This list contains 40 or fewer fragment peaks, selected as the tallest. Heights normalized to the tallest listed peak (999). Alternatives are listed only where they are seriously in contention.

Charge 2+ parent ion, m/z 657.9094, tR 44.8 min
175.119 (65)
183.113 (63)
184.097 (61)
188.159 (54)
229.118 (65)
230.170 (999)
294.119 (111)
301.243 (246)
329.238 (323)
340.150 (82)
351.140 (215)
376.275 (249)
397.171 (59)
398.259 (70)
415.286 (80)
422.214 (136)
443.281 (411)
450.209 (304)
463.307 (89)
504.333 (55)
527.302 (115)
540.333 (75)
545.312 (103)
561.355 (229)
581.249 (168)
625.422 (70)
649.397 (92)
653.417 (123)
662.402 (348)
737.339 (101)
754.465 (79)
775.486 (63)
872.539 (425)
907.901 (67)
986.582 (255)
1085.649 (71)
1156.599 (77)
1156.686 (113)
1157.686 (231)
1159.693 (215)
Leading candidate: (+229.16)-VNPITGQK(+229.16) (99%)
Mods: a TMT 6/10/11-plex tag on the N-terminus and a TMT 6/10/11-plex tag on K8; Formula: C53[13C]8H105N13[15N]2O16; Monoisotopic mass: 1313.8073 Da; Explained intensity: 61%; From protein: RING-type E3 ubiquitin transferase (CYC4, Q7K231); Position in protein: 78-85; Taxon: Drosophila melanogaster; Observed mass: 1313.804 Da
Identified fragments: 230.170: tag ion, 872.539: y6, 443.281: b2, 662.402: y4, 329.238: b1, 986.582: y7, 376.275: y1, 301.243: a1, 561.355: y3, 653.417: b4, 649.397: parent-NH3^2+, 415.286: a2, 754.465: b5, 540.333: b3, 625.422: a4, 775.486: y5, 504.333: y2

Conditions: Sample from Drosophila melanogaster. Conditions of this sample: run type: fraction series; strain: w1118; material: thorax (skeletal muscle), male; mixed conditions: age 1 week and 8 weeks; fraction: 2. The protease used was trypsin. The peptide ions were fragmented by HCD; the mass spectrometer was Orbitrap Fusion.